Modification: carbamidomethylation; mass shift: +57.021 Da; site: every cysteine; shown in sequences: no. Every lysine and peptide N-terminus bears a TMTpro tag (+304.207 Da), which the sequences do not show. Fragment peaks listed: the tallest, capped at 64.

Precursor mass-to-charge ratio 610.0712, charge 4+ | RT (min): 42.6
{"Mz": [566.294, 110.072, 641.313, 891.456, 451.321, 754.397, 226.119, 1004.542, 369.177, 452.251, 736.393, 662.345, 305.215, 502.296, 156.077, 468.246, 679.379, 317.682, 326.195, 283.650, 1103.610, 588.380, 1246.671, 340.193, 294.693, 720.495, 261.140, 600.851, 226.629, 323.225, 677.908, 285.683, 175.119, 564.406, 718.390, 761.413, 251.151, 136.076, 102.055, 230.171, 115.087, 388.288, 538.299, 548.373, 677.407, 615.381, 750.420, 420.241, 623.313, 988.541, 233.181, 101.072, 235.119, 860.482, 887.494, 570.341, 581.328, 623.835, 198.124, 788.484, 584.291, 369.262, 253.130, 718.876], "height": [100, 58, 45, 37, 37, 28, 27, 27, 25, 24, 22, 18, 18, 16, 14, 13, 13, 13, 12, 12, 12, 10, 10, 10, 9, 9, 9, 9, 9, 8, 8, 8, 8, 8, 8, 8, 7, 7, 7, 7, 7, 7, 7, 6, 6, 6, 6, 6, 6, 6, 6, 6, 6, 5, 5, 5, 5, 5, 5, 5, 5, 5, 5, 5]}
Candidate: M(ox)NLASEPQE(me)VLHIGSAHNR 0.90
Chemical formula: C97[13C]7H170N30[15N]2O33S
Calculated monoisotopic mass: 2436.2504 Da
Mass error: +2.2 ppm
Cleavages seen: 13 of 18
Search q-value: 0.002
Neutral mass: 2436.256 Da
Order not fixed by the main ion series: S5-E6, P7-Q8, S15-N18
Interpreted peaks:
mz,ion
175.119,y1
584.291,y5
641.313,y6
754.397,y7
891.456,y8
1004.542,y9
1103.610,y10
1246.671,y11
623.835,y11++
736.393,y13++
452.251,b1
566.294,b2
679.379,b3
750.420,b4
502.296,b2-CH4SO
615.381,b3-CH4SO
538.299,a2
198.124,internal PQ-CO
226.119,internal PQ
251.151,internal LH
369.177,internal PQE(me)
468.246,internal PQE(me)V
581.328,internal PQE(me)VL
718.390,internal PQE(me)VLH
101.072,Imm-Q
102.055,Imm-E
110.072,Imm-H
305.215,intact tag

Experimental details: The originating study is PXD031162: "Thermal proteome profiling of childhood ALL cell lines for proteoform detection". The sample was prepared from Homo sapiens. The proteins were cleaved with trypsin. The measurements used Q Exactive HF as the mass spectrometer and HCD for fragmentation.